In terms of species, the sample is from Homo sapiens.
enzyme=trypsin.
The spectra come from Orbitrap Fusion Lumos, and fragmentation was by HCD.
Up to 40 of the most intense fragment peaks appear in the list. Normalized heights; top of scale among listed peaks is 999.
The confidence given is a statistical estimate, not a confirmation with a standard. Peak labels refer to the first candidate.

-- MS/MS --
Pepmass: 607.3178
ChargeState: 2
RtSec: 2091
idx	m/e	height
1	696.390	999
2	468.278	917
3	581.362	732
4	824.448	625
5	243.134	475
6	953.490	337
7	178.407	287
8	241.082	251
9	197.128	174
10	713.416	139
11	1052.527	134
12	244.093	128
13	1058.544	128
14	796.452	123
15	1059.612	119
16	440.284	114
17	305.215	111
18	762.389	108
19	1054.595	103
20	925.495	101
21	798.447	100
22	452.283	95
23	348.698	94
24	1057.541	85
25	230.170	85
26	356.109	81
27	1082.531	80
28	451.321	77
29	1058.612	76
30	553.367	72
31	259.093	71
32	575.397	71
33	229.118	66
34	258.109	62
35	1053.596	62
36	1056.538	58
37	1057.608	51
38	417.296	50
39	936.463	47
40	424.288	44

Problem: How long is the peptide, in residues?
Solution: 7 residues long.

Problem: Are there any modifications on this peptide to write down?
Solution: Yes, report a TMTpro tag on the N-terminus.

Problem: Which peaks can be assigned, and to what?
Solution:
mz,ion
468.278,b1 +[TMTpro]-Y
581.362,b2 +I
696.390,b3 +D
824.448,b4 +Q
953.490,b5 +E
1082.531,b6 +E
243.134,y2-H2O
936.463,b5-NH3
440.284,a1
553.367,a2
796.452,a4
925.495,a5
229.118,int. ID
241.082,int. EE-H2O
244.093,int. DQ
258.109,int. QE
259.093,int. EE
305.215,tag ion

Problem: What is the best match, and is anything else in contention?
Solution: [TMTpro]-YIDQEEL (confidence 98%)

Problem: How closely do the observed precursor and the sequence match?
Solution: From the calculated m/z, 607.3172, an error of +1.0 ppm follows.

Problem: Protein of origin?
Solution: Heat shock protein HSP 90-alpha A2 (HSP90AA2P, Q14568), residues 283 to 289 (not unique: other genes encoding it, 3).

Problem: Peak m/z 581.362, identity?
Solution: m/z 581.362: b2, the first 2 residues (YI), charge 1+.

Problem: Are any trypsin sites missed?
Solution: Zero missed sites.